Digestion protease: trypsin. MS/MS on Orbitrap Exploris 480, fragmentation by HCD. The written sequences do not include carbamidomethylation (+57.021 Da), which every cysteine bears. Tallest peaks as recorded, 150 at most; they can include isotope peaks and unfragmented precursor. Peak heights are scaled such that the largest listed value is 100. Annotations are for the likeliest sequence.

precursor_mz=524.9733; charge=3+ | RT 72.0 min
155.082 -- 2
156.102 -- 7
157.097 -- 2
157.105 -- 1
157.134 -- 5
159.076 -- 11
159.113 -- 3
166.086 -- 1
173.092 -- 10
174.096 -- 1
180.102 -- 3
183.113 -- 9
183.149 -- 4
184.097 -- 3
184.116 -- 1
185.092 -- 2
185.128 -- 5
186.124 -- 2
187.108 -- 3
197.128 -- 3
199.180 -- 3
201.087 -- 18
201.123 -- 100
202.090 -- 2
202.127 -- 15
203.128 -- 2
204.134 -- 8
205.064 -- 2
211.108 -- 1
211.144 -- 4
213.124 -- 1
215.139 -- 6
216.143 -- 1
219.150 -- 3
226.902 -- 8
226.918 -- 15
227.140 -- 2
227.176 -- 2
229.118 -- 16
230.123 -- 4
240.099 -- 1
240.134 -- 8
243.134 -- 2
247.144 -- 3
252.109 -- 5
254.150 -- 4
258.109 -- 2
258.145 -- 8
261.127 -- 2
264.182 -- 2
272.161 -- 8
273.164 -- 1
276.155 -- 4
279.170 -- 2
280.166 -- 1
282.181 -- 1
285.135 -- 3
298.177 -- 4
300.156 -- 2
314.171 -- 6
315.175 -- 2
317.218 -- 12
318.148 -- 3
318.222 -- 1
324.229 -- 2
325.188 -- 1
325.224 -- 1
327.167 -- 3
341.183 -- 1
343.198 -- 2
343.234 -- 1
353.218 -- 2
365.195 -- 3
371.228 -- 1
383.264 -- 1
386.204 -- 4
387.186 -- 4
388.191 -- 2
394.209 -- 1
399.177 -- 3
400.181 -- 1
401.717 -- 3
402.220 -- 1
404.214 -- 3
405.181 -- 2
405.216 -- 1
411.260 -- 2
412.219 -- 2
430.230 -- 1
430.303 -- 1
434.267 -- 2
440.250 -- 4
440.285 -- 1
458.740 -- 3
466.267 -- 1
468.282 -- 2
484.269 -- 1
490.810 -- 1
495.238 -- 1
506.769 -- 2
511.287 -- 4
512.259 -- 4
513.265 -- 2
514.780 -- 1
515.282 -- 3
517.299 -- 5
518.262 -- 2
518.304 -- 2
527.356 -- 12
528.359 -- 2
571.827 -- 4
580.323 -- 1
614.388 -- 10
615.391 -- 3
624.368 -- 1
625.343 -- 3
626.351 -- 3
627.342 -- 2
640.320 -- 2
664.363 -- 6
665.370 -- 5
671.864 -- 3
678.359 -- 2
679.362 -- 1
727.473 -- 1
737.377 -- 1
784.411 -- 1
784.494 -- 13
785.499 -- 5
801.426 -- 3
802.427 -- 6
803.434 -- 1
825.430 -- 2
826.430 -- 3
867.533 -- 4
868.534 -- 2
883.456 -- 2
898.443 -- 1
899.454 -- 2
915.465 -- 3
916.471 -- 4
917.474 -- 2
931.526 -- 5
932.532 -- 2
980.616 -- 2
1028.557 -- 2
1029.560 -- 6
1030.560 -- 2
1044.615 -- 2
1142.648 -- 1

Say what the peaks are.
b2 (159.08), y3^2 (159.11), y2-H2O (186.12), y2-NH3 (187.11), y2 (204.13), internal ASV-H2O (240.13), b3-H2O (254.15), internal ASV (258.15), y5^2 (264.18), b3 (272.16), b3 iso1 (273.16), internal LSP-H2O (280.17), internal LSP (298.18), y3 (317.22), internal IM(ox)G (318.15), y3 iso1 (318.22), internal PIL (324.23), b4-H2O (325.19), b4 (343.20), internal LASV (371.23), internal M(ox)GLS (405.18), internal LSPI (411.26), b5-H2O (412.22), b5 (430.23), y4 (430.30), y9-CH4SO^2 (434.27), y9^2 (466.27), b6-H2O (511.29), y5 (527.36), y5 iso1 (528.36), y6 (614.39), y6 iso1 (615.39), b7-H2O (624.37), y7 (727.47), y8 (784.49), y8 iso1 (785.50), y9-CH4SO (867.53), y9-CH4SO iso1 (868.53), y9 (931.53), y9 iso1 (932.53), y10-CH4SO (980.62), y10 (1044.62)

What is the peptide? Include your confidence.
SALASVIM(ox)GLSPILGK
Certainty: 0.99
Other candidates: none in contention

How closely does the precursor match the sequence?
m/z (calc) = 524.9725; error = +1.5 ppm.

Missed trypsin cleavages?
No site was missed.

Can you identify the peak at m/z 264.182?
Assignment for m/z 264.182: y5^2, i.e. the last 5 residues (PILGK), charge 2+.